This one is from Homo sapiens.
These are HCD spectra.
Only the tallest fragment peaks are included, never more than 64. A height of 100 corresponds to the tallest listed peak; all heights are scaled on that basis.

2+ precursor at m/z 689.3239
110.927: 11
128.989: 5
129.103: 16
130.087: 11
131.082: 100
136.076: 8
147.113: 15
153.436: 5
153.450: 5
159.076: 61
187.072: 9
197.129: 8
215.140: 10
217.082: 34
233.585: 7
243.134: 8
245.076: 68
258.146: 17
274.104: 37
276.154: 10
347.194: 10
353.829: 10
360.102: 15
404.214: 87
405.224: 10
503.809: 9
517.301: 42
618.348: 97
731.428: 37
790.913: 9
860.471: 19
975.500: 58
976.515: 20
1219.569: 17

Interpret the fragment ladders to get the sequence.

The precursor's neutral mass is 1376.633 Da, given m/z 689.3239 and charge 2+.

With water plus a proton (19.018) as the starting point, the y ladder from the C-terminus reads:
y1 147.113: +128.095 = K
y2 276.154: +129.041 = E
y3 347.194: +71.040 = A
y4 404.214: +57.020 = G
y5 517.301: +113.087 = L/I
y6 618.348: +101.047 = T
y7 731.428: +113.080 = L/I
y8 860.471: +129.043 = E
y9 975.500: +115.029 = D
y11 1219.569: +244.069 = a mass that would fit D + E, or M(+15.99) + P
What is left from the last y ion to MH+: 158.07 = a mass that would fit A + S, or G + T

b series, read from the N-terminus, starting from a proton (1.007):
b2 159.076: +158.069 = a mass that would fit A + S, or G + T
b3 274.104: +115.028 = D

Across the two ladders, b 274.104 to the complement of y 975.500: 129.04 = E

Result: [158.069 Da]DEDELTLGAEK, incomplete where a mass is shown. I and L are not distinguished.

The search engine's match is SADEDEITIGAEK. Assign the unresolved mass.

SA weighs 158.069, for the gap of 158.069.
The whole peptide comes to 1376.631 Da, against 1376.633 measured.

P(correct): 99%
Peak identities:
  147.11 y1
  276.15 y2
  347.19 y3
  404.21 y4
  517.30 y5
  618.35 y6
  731.43 y7
  860.47 y8
  975.50 y9
  1219.57 y11
  159.08 b2
  274.10 b3
  129.10 y1-H2O
  130.09 y1-NH3
  258.15 y2-H2O
  131.08 a2
  187.07 internal-AD
  197.13 internal-IT-H2O
  215.14 internal-IT
  217.08 internal-DE-CO
  243.13 internal-EI
  245.08 internal-DE
  360.10 internal-DED